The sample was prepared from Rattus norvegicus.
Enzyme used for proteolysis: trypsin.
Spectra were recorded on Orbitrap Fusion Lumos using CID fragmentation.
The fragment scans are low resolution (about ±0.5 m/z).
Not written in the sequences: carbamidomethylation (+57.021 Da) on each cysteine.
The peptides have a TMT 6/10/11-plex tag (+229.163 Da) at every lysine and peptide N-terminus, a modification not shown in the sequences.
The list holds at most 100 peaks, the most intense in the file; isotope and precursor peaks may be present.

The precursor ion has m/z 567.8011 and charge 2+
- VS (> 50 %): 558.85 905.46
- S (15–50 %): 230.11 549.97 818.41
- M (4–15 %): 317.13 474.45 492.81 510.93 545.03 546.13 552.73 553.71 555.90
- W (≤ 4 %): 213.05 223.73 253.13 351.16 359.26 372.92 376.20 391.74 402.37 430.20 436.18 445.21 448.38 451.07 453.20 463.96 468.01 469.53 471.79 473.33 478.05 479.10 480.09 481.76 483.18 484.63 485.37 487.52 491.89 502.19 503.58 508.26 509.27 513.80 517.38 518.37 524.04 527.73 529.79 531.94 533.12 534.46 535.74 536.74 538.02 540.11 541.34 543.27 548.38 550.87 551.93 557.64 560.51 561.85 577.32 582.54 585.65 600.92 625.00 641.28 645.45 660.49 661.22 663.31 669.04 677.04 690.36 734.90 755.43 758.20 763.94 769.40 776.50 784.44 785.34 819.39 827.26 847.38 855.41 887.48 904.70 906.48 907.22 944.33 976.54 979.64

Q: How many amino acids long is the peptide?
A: Peptide length = 8 residues.

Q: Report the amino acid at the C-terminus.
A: Residue: asparagine (N).

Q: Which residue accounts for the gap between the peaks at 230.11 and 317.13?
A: gap=87.02; residue=serine (S); residue mass=87.03

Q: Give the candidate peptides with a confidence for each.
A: FAELQSPN
Match confidence: probable

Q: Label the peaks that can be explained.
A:
| m/z | ion |
|---|---|
| 230.11 | y2 |
| 317.13 | y3 |
| 445.21 | y4 |
| 577.32 | b3 |
| 690.36 | b4 |
| 818.41 | b5 |
| 905.46 | b6 |
| 213.05 | y2-NH3 |
| 887.48 | b6-H2O |
| 558.85 | parent-H2O²⁺ |
| 819.39 | b5 13C |
| 906.48 | b6 13C |

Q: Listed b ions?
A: b3, b4, b5 and b6.

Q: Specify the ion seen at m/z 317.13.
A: The annotation at m/z 317.13 is y3, which stands for the last 3 residues (SPN), charge 1+.

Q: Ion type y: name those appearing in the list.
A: y2, y3 and y4.

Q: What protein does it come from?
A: Cytosolic non-specific dipeptidase (Cndp2, Q6Q0N1), residues 365 to 372 (shared; other genes: 1).